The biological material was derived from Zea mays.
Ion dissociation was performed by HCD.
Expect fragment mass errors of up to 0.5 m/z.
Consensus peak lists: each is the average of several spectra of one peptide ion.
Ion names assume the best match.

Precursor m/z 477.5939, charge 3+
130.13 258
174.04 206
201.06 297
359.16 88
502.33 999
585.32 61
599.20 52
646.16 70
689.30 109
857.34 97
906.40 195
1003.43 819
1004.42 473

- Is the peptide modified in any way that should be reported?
  Yes, as follows: carbamidomethylation on C7.

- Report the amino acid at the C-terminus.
  Lysine, symbol K.

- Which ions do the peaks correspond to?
  y1-NH3 130.13
b2 201.06
y3 359.16
y9++ 502.33
y5-NH3 585.32
y6 689.30
y8 906.40
y9 1003.43
y9 M+1 1004.42

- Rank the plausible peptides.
  SIVKPGC(cam)SQDVLK
Conf.: high

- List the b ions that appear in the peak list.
  b2.

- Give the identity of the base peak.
  What appears at m/z 502.33 is y9++, namely the last 9 residues (PGCSQDVLK), charge 2+.